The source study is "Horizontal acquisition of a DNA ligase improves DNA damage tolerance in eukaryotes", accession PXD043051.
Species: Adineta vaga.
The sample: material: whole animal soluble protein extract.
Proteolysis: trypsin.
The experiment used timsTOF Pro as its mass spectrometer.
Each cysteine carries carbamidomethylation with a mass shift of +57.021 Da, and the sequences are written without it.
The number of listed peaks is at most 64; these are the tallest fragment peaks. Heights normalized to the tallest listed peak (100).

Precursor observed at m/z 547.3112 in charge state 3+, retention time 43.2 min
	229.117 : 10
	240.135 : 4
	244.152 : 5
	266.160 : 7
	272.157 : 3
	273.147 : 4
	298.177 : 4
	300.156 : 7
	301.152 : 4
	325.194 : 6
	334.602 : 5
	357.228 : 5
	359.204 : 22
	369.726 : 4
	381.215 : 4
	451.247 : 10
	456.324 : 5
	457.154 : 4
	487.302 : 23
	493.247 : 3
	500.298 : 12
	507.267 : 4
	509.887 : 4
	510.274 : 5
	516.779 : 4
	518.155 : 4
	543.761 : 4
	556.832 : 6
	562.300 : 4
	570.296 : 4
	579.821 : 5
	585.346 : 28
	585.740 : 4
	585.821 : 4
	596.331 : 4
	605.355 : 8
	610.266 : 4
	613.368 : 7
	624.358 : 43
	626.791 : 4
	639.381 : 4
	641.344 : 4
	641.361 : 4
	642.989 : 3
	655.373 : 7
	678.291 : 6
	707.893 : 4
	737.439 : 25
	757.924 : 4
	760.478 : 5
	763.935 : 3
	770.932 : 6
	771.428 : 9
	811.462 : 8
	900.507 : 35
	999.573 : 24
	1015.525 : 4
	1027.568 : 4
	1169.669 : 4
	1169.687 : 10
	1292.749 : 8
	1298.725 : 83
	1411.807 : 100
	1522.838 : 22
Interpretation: VEIEGIVYLHKPSR
Estimated confidence: 99%
PTMs: none
Calculated mass: 1638.9093 Da
Mass error: +1.5 ppm
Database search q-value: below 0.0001
Precursor neutral mass: 1638.912 Da
Assigned peaks:
ion	m/z
b2	229.117
y4 2+	244.152
HK internal	266.160
IEG internal	300.156
y3	359.204
y4	487.302
y8 2+	500.298
y9 2+	556.832
y10 2+	585.346
y5	624.358
b6	641.344
b11 2+	641.361
y6	737.439
y13 2+	770.932
y13 2+ M+1	771.428
y7	900.507
y8	999.573
y10	1169.687
y11	1298.725
y12	1411.807
y13-H2O	1522.838